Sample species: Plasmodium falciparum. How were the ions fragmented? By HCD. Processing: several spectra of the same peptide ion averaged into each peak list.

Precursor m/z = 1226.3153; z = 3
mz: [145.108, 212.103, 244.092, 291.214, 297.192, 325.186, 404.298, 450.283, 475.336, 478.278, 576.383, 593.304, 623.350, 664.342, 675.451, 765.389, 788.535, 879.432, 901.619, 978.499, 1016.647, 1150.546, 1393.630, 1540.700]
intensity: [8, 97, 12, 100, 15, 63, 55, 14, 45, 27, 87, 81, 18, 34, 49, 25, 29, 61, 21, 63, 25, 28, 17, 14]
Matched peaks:
* 291.21 = y1 +K[+144.1021]
* 404.30 = y2 +I
* 475.34 = y3 +A
* 576.38 = y4 +T
* 675.45 = y5 +V
* 788.54 = y6 +L
* 901.62 = y7 +L
* 1016.65 = y8 +D
* 478.28 = b3 +[+144.1021]-YGI
* 593.30 = b4 +D
* 664.34 = b5 +A
* 765.39 = b6 +T
* 879.43 = b7 +N
* 978.50 = b8 +V
* 1150.55 = b10 +GD
* 1393.63 = b13 +EGG
* 1540.70 = b14 +F
* 450.28 = a3
* 212.10 = internal PN
* 244.09 = internal NE
* 325.19 = internal PNI
* 623.35 = internal PNILNA
* 145.11 = tag ion
Likeliest peptide: [+144.1021]-YGIDATNVGDEGGFAPNILNANEALDLLVTAIK[+144.1021]
Estimated probability: 99%
Monoisotopic mass: 3675.9239 Da
Backbone bonds with an ion: 17 of 32
Species: Plasmodium falciparum
Residues whose order the peaks leave open: Y1-I3, G9-D10, E11-G13, A15-L25